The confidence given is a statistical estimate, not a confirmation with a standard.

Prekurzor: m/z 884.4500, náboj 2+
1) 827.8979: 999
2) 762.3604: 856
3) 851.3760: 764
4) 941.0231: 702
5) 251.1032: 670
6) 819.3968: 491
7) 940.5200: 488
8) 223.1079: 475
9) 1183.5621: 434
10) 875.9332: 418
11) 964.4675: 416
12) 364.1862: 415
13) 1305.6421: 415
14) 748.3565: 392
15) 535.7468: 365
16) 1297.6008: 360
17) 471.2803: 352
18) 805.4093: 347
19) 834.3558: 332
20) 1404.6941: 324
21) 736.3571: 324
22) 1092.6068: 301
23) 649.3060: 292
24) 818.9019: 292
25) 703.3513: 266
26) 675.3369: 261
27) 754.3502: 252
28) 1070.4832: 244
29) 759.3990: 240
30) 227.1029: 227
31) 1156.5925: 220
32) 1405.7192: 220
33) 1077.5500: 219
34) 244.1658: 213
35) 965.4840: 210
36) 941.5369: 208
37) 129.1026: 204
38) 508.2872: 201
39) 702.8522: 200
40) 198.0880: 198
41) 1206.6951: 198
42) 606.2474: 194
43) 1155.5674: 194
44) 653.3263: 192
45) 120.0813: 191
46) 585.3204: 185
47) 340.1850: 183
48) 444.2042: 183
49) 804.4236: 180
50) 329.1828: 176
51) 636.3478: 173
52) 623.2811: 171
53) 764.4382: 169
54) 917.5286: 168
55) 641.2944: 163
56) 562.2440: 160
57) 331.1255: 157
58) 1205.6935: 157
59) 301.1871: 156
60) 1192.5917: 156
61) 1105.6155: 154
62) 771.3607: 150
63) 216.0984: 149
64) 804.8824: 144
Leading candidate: SYIVNNILDINPELL with a calcium ion in place of two protons (+37.947 Da); the site is not settled 90%
Assignments:
mz,ion
851.3760,y7
251.1032,b2
223.1079,a2
1183.5621,b10
875.9332,precursor-NH3^2
964.4675,y8
364.1862,b3
1305.6421,y11
1297.6008,b11
471.2803,y4
834.3558,y7-NH3
1404.6941,y12
1070.4832,b9
1077.5500,y9
1155.5674,a10
585.3204,y5
340.1850,internal-PEL
804.4236,b7

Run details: Organisms in this study: Cellulophaga lytica and Pseudosulfitobacter pseudonitzschiae. Protease: trypsin. Fragment spectra were generated by HCD and measured on Orbitrap Exploris 480.